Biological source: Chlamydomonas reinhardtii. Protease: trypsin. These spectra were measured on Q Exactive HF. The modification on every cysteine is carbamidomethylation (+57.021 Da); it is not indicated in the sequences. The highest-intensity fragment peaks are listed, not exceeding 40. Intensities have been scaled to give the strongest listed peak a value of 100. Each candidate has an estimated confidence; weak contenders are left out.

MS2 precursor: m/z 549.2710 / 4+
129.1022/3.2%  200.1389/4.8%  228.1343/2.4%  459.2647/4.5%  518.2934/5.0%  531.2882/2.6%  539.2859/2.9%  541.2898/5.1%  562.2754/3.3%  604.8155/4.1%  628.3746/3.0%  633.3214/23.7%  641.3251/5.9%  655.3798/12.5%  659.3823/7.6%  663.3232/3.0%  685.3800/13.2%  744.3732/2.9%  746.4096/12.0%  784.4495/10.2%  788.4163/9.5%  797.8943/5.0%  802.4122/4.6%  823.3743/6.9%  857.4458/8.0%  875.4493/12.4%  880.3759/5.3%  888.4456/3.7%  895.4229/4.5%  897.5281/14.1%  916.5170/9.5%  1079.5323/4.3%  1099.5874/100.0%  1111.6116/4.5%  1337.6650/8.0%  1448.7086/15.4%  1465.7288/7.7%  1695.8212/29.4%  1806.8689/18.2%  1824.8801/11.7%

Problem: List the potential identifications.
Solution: NLAAETEQEYEKEKLNER (99%)

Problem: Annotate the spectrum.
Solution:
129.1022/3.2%[?]  200.1389/4.8%[a2]  228.1343/2.4%[b2]  459.2647/4.5%[?]  518.2934/5.0%[?]  531.2882/2.6%[y4]  539.2859/2.9%[?]  541.2898/5.1%[?]  562.2754/3.3%[?]  604.8155/4.1%[y9++]  628.3746/3.0%[?]  633.3214/23.7%[?]  641.3251/5.9%[?]  655.3798/12.5%[?]  659.3823/7.6%[y5]  663.3232/3.0%[?]  685.3800/13.2%[?]  744.3732/2.9%[?]  746.4096/12.0%[?]  784.4495/10.2%[?]  788.4163/9.5%[y6]  797.8943/5.0%[y12++]  802.4122/4.6%[?]  823.3743/6.9%[?]  857.4458/8.0%[?]  875.4493/12.4%[?]  880.3759/5.3%[?]  888.4456/3.7%[?]  895.4229/4.5%[?]  897.5281/14.1%[?]  916.5170/9.5%[y7]  1079.5323/4.3%[?]  1099.5874/100.0%[?]  1111.6116/4.5%[?]  1337.6650/8.0%[y10]  1448.7086/15.4%[y11-NH3]  1465.7288/7.7%[y11]  1695.8212/29.4%[y13]  1806.8689/18.2%[y14-H2O]  1824.8801/11.7%[y14]

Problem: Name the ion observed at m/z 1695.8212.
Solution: The peak at m/z 1695.8212 belongs to y13, i.e. the last 13 residues (TEQEYEKEKLNER), charge 1+.

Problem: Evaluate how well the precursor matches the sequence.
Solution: Against the calculated m/z of 549.2710, the error is 0.0 ppm.

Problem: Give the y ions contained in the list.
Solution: y4, y5, y6, y7, y9, y10, y11, y12, y13 and y14.

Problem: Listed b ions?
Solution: b2.